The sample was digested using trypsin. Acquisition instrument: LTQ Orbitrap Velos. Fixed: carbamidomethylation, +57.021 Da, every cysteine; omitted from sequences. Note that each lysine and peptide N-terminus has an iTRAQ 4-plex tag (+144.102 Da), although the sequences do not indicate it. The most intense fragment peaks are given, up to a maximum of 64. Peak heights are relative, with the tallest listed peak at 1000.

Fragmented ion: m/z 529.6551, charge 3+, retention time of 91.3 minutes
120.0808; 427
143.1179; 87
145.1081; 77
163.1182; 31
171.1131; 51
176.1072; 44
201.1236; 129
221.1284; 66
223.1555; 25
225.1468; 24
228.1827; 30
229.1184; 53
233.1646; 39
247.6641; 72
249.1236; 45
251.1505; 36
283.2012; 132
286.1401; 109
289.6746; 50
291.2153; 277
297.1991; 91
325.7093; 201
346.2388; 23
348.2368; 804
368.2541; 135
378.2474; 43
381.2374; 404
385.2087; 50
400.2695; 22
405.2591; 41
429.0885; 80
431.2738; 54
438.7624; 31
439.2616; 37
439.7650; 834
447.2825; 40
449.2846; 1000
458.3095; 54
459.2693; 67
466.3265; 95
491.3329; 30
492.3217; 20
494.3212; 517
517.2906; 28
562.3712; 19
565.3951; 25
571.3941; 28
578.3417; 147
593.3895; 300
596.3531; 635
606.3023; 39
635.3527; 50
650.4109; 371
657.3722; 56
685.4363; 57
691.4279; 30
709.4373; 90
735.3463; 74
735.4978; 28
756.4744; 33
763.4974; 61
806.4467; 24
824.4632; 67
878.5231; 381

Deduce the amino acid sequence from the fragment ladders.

From precursor m/z 529.6551 and charge 3+, the neutral mass comes to 1585.943 Da.

Here is the y series, read from the C-terminus and starting from water plus a proton (19.018):
y1 291.2153: +272.1975 = K(+144.10)
y2 348.2368: +57.0215 = G
y3 449.2846: +101.0478 = T
y4 596.3531: +147.0685 = F
y5 709.4373: +113.0842 = L/I
y6 824.4632: +115.0259 = D
Delta mass, final y ion to intact peptide (MH+): 762.49 = a gap (residues unknown)

With a proton (1.007) as the starting point, the b ladder from the N-terminus reads:
b2 381.2374: +380.2301 = a gap that may be H + V, after taking off the terminal +144.10 (this step gives no order)
b3 494.3212: +113.0838 = L/I
b4 593.3895: +99.0683 = V
b5 650.4109: +57.0214 = G
b6 763.4974: +113.0865 = L/I
b7 878.5231: +115.0257 = D

Putting the steps together: {380.2301}LVGLDLFTGK. This is not a full sequence. L is written for L/I.

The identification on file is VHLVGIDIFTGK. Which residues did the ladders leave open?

Gap 380.2301 -> [iTRAQ4plex]-VH (380.229)
Whole peptide: calculated 1585.944 Da, measured 1585.943.

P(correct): 99%
What each peak is:
- imm(F), 120.0808
- internal-GI-CO, 143.1179
- intact tag, 145.1081
- internal-GI, 171.1131
- internal-ID-CO, 201.1236
- internal-FT-CO, 221.1284
- internal-HL-CO, 223.1555
- y3++, 225.1468
- internal-ID, 229.1184
- b3++, 247.6641
- internal-FT, 249.1236
- internal-HL, 251.1505
- internal-GID, 286.1401
- y4-H2O++, 289.6746
- y1, 291.2153
- b4++, 297.1991
- b5++, 325.7093
- y2, 348.2368
- b2, 381.2374
- internal-VGID, 385.2087
- y3-H2O, 431.2738
- b7++, 439.7650
- y3, 449.2846
- a3, 466.3265
- b3, 494.3212
- a4, 565.3951
- y4-H2O, 578.3417
- b4, 593.3895
- y4, 596.3531
- b5, 650.4109
- y5-H2O, 691.4279
- y5, 709.4373
- a6, 735.4978
- b6, 763.4974
- y6-H2O, 806.4467
- y6, 824.4632
- b7, 878.5231